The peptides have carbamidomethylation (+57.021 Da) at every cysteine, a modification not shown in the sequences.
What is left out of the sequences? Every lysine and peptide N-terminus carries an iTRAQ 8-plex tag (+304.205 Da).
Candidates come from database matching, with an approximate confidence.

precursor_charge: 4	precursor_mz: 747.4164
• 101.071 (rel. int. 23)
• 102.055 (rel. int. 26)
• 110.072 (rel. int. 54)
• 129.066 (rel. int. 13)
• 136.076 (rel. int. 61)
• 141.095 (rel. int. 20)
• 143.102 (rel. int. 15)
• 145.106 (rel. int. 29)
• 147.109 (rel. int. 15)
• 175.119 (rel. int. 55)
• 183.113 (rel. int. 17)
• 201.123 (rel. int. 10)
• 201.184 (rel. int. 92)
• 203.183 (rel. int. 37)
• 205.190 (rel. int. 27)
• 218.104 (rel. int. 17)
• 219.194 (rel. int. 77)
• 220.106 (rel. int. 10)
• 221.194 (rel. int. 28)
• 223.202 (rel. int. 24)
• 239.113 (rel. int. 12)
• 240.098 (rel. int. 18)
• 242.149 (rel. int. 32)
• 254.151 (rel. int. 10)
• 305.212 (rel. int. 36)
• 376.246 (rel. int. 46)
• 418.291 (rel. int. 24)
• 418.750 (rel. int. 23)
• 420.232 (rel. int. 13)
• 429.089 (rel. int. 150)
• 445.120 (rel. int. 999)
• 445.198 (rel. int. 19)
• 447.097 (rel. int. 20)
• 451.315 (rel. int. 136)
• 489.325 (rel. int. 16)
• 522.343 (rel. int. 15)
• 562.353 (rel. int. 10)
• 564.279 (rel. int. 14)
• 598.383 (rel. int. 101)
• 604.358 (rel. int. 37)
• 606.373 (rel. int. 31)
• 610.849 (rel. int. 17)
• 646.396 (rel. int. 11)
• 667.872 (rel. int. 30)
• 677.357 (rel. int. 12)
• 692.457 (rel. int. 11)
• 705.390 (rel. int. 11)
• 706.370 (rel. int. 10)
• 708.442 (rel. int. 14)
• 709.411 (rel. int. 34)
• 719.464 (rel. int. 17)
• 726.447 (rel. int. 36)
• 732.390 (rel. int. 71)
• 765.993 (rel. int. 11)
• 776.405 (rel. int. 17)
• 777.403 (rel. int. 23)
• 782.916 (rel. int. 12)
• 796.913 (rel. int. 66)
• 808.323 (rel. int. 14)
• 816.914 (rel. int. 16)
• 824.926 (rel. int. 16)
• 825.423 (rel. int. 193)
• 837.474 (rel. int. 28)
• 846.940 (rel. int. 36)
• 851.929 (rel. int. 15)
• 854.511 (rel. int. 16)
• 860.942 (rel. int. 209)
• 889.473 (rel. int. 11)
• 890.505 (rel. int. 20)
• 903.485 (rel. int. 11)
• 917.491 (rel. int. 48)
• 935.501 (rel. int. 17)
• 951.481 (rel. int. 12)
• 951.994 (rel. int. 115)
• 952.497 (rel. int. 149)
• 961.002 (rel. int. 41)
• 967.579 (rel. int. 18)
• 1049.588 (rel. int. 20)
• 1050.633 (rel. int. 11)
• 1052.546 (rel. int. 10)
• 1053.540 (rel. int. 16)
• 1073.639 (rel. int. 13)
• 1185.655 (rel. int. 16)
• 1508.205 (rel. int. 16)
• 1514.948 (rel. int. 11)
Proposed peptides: {"AIDALREFNEEGALSVLQQFK": 0.99}
Chemical formula: C120[13C]14H216N34[15N]2O40 | Calculated monoisotopic mass: 2985.6385 Da | Error: -0.7 ppm | Matched intensity: 40% | Bond coverage: 17 of 20
Fragment matches: 860.94 is b13++; 825.42 is b12++; 952.50 is b15-NH3++; 451.32 is y1; 951.99 is b15-H2O++; 598.38 is y2; 732.39 is b10++; 796.91 is b11++; 917.49 is b14++; 376.25 is b1; 961.00 is b15++; 604.36 is b3; 305.21 is cleaved tag; 726.45 is y3; 709.41 is y3-NH3; 242.15 is internal GAL; 667.87 is b9++; 837.47 is y4-NH3; 102.06 is imm. E; 101.07 is imm. Q; 967.58 is y5; 610.85 is b8++; 854.51 is y4; 816.91 is b12-NH3++; 489.33 is b2; 851.93 is b13-H2O++; 708.44 is y3-H2O; 1073.64 is b7

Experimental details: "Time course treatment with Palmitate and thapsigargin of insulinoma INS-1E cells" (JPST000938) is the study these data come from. Organism(s): Rattus rattus. Conditions of this sample: material: INS-1E insulinoma cells; strain: INS-1E. Proteolytic enzyme: trypsin. For these measurements the instrument was LTQ Orbitrap Velos and fragmentation was done by HCD.